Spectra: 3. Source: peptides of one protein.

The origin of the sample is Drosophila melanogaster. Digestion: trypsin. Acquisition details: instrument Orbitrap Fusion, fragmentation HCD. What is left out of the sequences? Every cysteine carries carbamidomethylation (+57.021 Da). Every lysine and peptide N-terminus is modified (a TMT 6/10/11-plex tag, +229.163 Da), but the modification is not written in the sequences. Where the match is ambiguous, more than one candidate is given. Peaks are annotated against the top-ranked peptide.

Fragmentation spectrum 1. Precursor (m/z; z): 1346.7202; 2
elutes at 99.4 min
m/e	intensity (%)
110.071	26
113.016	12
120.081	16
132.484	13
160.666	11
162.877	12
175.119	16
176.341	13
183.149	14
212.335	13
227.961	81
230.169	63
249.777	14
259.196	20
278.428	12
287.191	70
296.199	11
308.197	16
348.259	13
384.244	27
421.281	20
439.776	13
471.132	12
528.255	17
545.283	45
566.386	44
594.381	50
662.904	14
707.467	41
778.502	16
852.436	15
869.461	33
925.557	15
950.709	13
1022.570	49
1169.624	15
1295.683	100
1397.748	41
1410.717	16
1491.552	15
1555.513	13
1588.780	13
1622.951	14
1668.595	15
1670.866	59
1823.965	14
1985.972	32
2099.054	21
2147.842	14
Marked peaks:
Imm-F: 120.081
y1: 175.119
cleaved tag: 230.169
a1: 259.196
b1: 287.191
int PPI: 308.197
b2: 384.244
int PPIL: 421.281
y4-NH3: 528.255
y4: 545.283
a4: 566.386
b4: 594.381
b5: 707.467
b6: 778.502
y7-NH3: 852.436
y7: 869.461
b8: 1022.570
y11: 1295.683
b11: 1397.748
y12: 1410.717
y14: 1670.866
b15: 1823.965
y17: 1985.972
y18: 2099.054
First choice: GPPILAEDFLDIQGQPINPWSR
How sure: confident
Alternative assignments: -

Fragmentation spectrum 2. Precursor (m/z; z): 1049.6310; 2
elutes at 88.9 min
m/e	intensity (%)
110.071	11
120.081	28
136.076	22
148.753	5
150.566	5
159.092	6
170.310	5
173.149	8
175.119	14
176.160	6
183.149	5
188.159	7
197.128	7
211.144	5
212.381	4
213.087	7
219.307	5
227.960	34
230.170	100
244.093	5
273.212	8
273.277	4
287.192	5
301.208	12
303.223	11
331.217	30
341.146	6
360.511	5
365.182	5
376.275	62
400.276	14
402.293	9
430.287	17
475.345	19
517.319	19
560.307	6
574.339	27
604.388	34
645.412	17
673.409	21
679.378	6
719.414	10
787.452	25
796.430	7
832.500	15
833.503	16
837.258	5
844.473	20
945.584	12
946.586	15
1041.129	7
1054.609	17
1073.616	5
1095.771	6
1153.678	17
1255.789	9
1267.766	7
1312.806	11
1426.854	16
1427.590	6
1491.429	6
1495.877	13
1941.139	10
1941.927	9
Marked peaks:
int PL-CO: 183.149
int PL: 211.144
cleaved tag: 230.170
a1: 303.223
b1: 331.217
y1: 376.275
a2: 402.293
b2: 430.287
y2: 475.345
b3: 517.319
b4: 574.339
y3: 604.388
a5: 645.412
b5: 673.409
y4: 719.414
b6: 787.452
y5: 832.500
y5 isotope: 833.503
b7: 844.473
y6: 945.584
b9: 1054.609
b10: 1153.678
First choice: TVSGVNGPLVILDEVK
How sure: confident
Alternative assignments: -

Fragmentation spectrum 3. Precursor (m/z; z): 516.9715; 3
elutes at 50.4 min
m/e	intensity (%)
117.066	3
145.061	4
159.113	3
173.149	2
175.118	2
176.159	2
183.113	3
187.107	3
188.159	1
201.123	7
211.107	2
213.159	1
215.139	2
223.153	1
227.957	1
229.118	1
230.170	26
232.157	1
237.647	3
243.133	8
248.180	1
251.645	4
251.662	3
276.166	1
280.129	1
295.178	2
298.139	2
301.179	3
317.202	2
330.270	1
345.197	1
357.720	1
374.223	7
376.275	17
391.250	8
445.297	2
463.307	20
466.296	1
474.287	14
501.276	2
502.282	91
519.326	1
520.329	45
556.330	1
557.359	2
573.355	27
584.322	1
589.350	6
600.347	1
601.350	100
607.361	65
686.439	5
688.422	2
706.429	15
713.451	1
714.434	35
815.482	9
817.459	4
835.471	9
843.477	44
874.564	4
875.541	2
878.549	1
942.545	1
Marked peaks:
int SG-CO: 117.066
int SG: 145.061
int VS-CO: 159.113
int VS: 187.107
int EV-CO: 201.123
int EV-H2O: 211.107
int VL: 213.159
int LE-CO: 215.139
y2-H2O^2+: 223.153
int EV: 229.118
cleaved tag: 230.170
y2^2+: 232.157
int LE: 243.133
y3-H2O^2+: 251.662
y4-H2O^2+: 295.178
b1: 317.202
b2: 374.223
y1: 376.275
y2-H2O: 445.297
y2: 463.307
a3: 474.287
b3: 502.282
y3: 520.329
a4: 573.355
b4-NH3: 584.322
y4-H2O: 589.350
b4: 601.350
y4: 607.361
a5: 686.439
y5-H2O: 688.422
y5: 706.429
b5: 714.434
a6: 815.482
y6-H2O: 817.459
y6: 835.471
b6: 843.477
b7: 942.545
First choice: SGQVLEVSGSK
How sure: confident
Alternative assignments: -

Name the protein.
V-type proton ATPase subunit B (Vha55, P31409).

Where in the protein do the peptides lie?
TVSGVNGPLVILDEVK (28-43), SGQVLEVSGSK (62-72), GPPILAEDFLDIQGQPINPWSR (121-142).

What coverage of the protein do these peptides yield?
10% (49 of 490 residues).